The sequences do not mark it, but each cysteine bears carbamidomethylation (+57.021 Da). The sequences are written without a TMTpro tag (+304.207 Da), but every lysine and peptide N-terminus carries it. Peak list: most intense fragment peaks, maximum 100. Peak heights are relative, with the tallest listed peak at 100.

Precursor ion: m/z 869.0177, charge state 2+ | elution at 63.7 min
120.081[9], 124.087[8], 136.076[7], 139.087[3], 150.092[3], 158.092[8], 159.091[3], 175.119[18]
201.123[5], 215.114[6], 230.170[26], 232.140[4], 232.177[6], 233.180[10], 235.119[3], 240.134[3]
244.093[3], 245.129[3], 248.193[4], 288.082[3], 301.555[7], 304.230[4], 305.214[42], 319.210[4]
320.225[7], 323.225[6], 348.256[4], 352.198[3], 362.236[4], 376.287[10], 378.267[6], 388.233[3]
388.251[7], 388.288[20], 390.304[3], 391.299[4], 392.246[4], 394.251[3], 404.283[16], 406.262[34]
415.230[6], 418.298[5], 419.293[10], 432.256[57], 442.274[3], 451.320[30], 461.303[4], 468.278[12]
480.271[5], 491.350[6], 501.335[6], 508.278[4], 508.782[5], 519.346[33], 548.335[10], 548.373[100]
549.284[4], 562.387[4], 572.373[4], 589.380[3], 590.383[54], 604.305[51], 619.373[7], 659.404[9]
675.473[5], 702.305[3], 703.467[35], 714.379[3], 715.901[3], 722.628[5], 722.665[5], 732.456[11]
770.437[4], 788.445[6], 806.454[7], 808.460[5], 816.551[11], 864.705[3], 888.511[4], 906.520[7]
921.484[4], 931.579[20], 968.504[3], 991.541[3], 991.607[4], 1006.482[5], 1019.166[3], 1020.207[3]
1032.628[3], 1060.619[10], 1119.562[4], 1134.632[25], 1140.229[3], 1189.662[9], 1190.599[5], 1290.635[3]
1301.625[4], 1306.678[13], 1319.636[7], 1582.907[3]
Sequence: TLALLDEEPK
Confidence: 0.99
Mods: only the fixed ones; Elemental formula: C66[13C]14H135N13[15N]4O24; Mass error: -0.5 ppm; Protein: Replication factor C subunit 1 (Rfc1, A6JDF1); Measured neutral mass: 1736.021 Da; Order not fixed by the main ion series: none
Annotated peaks:
548.373 y2
590.383 b3
305.214 whole tag
703.467 b4
406.262 b1
519.346 b2
451.320 y1
931.579 b6
816.551 b5
1060.619 b7
1189.662 b8
659.404 y3-H2O
806.454 y4
501.335 b2-H2O
788.445 y4-H2O
378.267 a1
491.350 a2
508.782 y6-H2O²⁺
675.473 a4
921.484 y5
562.387 a3
572.373 b3-H2O
1032.628 a7

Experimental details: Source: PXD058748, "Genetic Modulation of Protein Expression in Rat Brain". Derived from Rattus norvegicus. Sample details: material: whole brain. enzyme=trypsin. Tandem mass spectra were obtained on Orbitrap Fusion by means of HCD fragmentation.